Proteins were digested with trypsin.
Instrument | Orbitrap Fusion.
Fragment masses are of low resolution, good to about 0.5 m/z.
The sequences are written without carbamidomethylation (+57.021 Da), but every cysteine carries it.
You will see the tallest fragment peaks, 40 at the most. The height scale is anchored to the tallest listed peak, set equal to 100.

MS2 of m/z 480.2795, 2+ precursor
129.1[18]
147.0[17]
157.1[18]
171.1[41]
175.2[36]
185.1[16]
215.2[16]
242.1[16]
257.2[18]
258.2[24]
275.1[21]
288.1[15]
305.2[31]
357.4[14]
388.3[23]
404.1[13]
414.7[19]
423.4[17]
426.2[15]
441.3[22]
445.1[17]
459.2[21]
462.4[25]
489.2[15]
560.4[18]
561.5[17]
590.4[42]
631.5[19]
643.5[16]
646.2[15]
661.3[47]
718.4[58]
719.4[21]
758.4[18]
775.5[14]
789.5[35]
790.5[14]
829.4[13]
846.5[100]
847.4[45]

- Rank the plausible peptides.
  LGASATALQK
Confidence: 0.99

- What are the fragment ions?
  - 129.1: y1-H2O
- 147.0: y1
- 171.1: b2
- 242.1: b3
- 257.2: y2-H2O
- 258.2: y2-NH3
- 275.1: y2
- 388.3: y3
- 441.3: y4-H2O
- 459.2: y4
- 560.4: y5
- 631.5: y6
- 718.4: y7
- 719.4: y7 iso1
- 789.5: y8
- 790.5: y8 iso1
- 829.4: y9-NH3
- 846.5: y9
- 847.4: y9 iso1

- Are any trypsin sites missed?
  No missed sites.